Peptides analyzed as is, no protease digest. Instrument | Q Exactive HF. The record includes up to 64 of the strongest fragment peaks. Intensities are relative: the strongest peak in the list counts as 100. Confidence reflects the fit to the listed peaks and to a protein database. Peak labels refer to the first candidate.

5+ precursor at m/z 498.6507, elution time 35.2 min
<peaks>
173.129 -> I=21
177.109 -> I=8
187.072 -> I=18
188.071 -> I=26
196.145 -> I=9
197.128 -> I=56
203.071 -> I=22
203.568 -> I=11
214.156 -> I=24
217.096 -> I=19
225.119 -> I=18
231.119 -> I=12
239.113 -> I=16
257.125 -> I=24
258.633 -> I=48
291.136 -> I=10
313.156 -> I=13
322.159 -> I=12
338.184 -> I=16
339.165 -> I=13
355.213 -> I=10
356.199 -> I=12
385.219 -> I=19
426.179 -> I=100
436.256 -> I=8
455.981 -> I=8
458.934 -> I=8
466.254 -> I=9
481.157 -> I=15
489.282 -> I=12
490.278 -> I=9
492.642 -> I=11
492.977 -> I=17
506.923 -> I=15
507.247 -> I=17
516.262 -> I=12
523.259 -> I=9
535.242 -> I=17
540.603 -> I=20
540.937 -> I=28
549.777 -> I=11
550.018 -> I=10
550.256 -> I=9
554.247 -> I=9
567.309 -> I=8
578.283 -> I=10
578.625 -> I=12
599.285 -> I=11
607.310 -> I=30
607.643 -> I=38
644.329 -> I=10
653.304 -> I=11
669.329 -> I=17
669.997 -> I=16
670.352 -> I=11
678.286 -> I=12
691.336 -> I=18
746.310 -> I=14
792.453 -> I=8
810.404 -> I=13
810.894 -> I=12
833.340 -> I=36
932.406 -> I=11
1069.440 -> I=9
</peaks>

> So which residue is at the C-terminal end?
H, histidine.

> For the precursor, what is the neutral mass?
2488.217 Da; that is (m/z − 1.00728) times 5.

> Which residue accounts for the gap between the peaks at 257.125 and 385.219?
Gap of 128.094 observed, consistent with residue mass 128.095 for lysine (K).

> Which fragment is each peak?
214.156 a2
225.119 b2-NH3
239.113 y2-H2O
257.125 y2
258.633 y4 2+
338.184 b3-H2O
339.165 b3-NH3
356.199 b3
385.219 y3
506.923 y13 3+
516.262 y4
523.259 b5-H2O
535.242 y9 2+
540.603 y14 3+
540.937 y14 3+ M+1
599.285 y10 2+
607.310 y16 3+
607.643 y16 3+ M+1
669.329 y18 3+
691.336 y12 2+
746.310 y6
810.404 y14 2+
833.340 y7
932.406 y8

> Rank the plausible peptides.
1. QINQGESITHALKHVSDDMKTH [near certain]